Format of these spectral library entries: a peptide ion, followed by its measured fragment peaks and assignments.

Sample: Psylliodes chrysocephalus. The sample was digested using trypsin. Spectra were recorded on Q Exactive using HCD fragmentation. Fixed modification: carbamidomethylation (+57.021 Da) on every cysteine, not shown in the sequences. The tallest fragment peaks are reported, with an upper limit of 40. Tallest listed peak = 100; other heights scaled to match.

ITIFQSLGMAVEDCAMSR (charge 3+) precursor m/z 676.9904
143.118	14	LG-CO internal
147.113	6	?
171.113	9	LG internal
173.129	6	SL-CO internal
175.119	13	y1+
187.144	27	a2+
197.128	9	b2-H2O+
201.123	15	SL internal
215.139	21	b2+
229.118	10	VE internal
260.106	6	GMA internal
262.151	20	y2+
276.133	10	FQ internal
310.213	14	b3-H2O+
393.190	20	y3+
430.747	6	?
464.227	22	y4+
508.791	8	?
584.337	7	?
624.258	42	y5+
634.310	6	?
672.371	8	b6-H2O+
729.392	6	?
739.286	65	y6+
789.436	9	?
798.468	8	?
842.483	9	b8-H2O+
850.316	13	y7-H2O+
860.488	16	b8+
868.329	100	y7+
870.322	7	?
890.491	6	?
911.562	11	?
967.397	40	y8+
991.531	7	b9+
1004.534	8	?
1016.579	13	?
1038.429	23	y9+
1062.557	6	b10+
1226.491	11	y11+
Reliability: 99%

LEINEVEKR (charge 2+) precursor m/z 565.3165
86.097	78	imm(L/I)
101.071	6	?
102.055	10	imm(E)
129.102	12	?
147.113	9	?
155.081	9	?
172.108	7	?
175.119	20	y1+
182.092	8	?
183.077	7	?
197.129	7	?
200.103	11	?
215.139	68	a2+
243.134	100	b2+
300.155	10	?
303.214	22	y2+
312.118	8	?
329.145	8	?
387.708	14	y6++
397.209	7	?
432.257	11	y3+
444.251	48	y7++
460.250	15	?
499.766	14	y8-H2O++
508.773	20	y8++
531.325	16	y4+
556.291	32	?
575.279	18	?
652.330	6	?
660.367	17	y5+
688.364	24	?
715.350	8	?
716.349	14	?
757.381	7	y6-NH3+
774.410	54	y6+
801.444	7	?
870.478	7	?
887.494	51	y7+
930.489	7	?
1016.533	6	y8+
Reliability: 99%